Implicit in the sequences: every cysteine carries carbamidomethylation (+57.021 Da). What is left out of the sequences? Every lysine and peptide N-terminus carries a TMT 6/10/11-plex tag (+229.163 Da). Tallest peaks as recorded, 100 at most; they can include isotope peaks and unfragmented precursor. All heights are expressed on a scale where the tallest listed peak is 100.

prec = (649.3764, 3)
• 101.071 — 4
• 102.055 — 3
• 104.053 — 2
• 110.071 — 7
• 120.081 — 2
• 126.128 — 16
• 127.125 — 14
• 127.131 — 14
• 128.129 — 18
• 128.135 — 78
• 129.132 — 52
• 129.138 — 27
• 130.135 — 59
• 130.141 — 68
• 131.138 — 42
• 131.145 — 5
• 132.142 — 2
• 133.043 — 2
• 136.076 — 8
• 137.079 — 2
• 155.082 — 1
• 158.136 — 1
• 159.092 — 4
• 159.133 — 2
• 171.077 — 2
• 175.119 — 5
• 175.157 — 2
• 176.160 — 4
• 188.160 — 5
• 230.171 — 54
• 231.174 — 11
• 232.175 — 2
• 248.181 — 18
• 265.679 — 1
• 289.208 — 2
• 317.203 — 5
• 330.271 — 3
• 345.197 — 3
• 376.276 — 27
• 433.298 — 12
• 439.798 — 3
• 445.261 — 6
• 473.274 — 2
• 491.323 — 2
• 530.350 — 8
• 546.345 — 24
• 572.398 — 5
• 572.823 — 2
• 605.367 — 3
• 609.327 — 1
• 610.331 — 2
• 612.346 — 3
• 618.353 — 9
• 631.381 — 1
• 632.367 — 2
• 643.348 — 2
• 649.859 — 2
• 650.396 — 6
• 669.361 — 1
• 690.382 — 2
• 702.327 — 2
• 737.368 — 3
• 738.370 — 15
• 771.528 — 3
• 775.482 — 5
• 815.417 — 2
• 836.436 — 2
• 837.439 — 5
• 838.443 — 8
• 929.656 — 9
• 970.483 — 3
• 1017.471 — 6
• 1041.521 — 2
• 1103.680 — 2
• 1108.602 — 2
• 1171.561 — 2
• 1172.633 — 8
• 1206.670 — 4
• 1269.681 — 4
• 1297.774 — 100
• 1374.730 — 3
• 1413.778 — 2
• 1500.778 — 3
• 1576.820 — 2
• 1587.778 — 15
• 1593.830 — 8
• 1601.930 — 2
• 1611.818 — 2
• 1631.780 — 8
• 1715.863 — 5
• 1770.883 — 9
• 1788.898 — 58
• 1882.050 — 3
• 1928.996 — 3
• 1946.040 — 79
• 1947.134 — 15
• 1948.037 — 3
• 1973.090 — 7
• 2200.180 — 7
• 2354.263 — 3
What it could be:
* DGNGEVTDKPVK, 90%
PTMs: only the fixed ones
Share of listed intensity explained: 48%
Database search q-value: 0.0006
Protein match: Desmoglein-2 (DSG2, Q14126)
Position in protein: 243-254
Explained peaks: 102.055 [immonium E] | 126.128 [reporter ion] | 127.125 [reporter ion] | 127.131 [reporter ion] | 128.129 [reporter ion] | 128.135 [reporter ion] | 129.132 [reporter ion] | 129.138 [reporter ion] | 130.135 [reporter ion] | 130.141 [reporter ion] | 131.138 [reporter ion] | 131.145 [reporter ion] | 132.142 [reporter ion isotope] | 230.171 [cleaved tag] | 231.174 [cleaved tag isotope] | 232.175 [cleaved tag 2nd isotope] | 317.203 [a1] | 345.197 [b1] | 376.276 [y1] | 572.398 [y3] | 702.327 [b5] | 929.656 [y4] | 1017.471 [b8] | 1374.730 [b9] | 1601.930 [y11]

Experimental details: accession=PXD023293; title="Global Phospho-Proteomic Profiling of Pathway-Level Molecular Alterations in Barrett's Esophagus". organism=Homo sapiens. The sample: material: esophageal biopsy; multiplexed: Barrett's esophagus, paired adjacent normal and non-Barrett's control biopsies. Cleavage enzyme: trypsin. The instrument was Q Exactive HF-X. The peak lists were processed by MaxQuant, which moves fragments of known charge to their 1+ m/z.